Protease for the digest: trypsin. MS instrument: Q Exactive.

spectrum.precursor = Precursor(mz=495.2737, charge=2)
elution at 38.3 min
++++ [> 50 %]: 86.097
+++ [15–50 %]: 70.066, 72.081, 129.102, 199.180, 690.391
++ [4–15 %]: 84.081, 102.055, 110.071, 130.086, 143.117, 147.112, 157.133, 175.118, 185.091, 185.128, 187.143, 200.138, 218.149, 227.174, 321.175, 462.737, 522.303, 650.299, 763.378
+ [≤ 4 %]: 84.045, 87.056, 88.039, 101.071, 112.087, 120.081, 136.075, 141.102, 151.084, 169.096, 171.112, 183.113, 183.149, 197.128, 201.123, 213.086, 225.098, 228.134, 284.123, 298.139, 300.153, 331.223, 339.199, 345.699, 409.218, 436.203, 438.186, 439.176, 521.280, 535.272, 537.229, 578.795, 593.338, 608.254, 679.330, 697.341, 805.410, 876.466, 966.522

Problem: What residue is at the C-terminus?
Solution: Residue: arginine (R).

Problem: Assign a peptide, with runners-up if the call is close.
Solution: LADPALYAR
Chance of being right: 0.95

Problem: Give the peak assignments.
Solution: Imm-P at 70.07, Imm-L/I at 86.10, Imm-D at 88.04, Imm-R-NH3 at 112.09, Imm-Y at 136.08, internal PA-CO at 141.10, a2 at 157.13, internal PA at 169.10, y1 at 175.12, internal DP-CO at 185.09, b2 at 185.13, internal DP at 213.09, internal ADP at 284.12, b3 at 300.15, y6++ at 345.70, y3 at 409.22, y4 at 522.30, y5 at 593.34, y6 at 690.39, y7 at 805.41
Probable second peptide in the scan: ILIDVDSSK [z=2] - y1 at 147.11, b2 at 227.17, y3 at 321.18, y4 at 436.20, y5 at 535.27, y6 at 650.30, y7 at 763.38, y8 at 876.47